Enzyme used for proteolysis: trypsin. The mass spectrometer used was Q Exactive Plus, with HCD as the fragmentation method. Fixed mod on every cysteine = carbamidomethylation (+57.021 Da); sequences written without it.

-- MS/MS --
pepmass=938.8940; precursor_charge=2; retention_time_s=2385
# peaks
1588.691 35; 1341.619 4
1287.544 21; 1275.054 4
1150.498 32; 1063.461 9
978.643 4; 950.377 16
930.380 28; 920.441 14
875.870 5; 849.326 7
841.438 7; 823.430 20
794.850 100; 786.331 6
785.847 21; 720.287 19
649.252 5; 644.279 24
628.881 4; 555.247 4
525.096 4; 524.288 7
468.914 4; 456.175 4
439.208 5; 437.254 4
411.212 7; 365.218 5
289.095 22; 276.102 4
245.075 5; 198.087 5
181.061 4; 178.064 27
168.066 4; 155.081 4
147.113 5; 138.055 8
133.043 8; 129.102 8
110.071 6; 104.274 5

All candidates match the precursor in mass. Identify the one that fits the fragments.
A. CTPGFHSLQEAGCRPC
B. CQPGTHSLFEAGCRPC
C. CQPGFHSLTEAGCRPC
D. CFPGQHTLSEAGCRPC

Answer: C
Matching the b and y ions to the spectrum gives 4 for A, 8 for B, 12 for C and 7 for D.

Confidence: firm
Fragment assignments:
110.071: H immonium
133.043: a1
155.081: int(PG)
276.102: y2
289.095: b2
439.208: int(PGFH)
644.279: y11^2+
649.252: y5
720.287: y6
785.847: y14-H2O^2+
786.331: y14-NH3^2+
794.850: y14^2+
849.326: y7
930.380: p-NH3^2+
950.377: y8
1063.461: y9
1150.498: y10
1287.544: y11
1588.691: y14